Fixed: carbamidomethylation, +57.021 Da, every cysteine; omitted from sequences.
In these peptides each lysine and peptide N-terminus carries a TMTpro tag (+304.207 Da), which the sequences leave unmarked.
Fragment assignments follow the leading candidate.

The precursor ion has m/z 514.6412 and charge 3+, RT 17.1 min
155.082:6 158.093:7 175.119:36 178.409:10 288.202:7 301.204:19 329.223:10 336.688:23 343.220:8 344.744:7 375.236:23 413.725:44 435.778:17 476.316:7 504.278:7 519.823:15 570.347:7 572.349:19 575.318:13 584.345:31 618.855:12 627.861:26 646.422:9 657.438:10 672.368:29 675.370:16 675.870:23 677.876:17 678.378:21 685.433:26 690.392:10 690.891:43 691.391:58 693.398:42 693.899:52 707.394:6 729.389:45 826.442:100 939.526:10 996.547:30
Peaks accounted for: 175.119 is y1, 584.345 is b9²⁺, 672.368 is y6, 685.433 is b4-NH3, 336.688 is y6²⁺, 375.236 is y3, 435.778 is b6²⁺, 575.318 is y11-NH3²⁺, 939.526 is y9, 343.220 is b4-NH3²⁺, 158.093 is y1-NH3
Top candidate: AARVAPAEPLSR
Confidence in the match: tentative
Other contenders: AARVAPAPELSR - speculative
Neutral mass: 1540.902 Da

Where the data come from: Derived from Homo sapiens. The sample: strain: HCT116; material: cell lysate; extract: soluble fraction after 48-58 °C heat gradient; multiplexed treatments: water control, O-acetyl-ADP-ribose, ADP-ribose, nicotinamide, NAD, AMP (1 mM each). The peptides come from proteins digested with trypsin. Peptides were fragmented with HCD and the spectra were recorded on Orbitrap Fusion Lumos.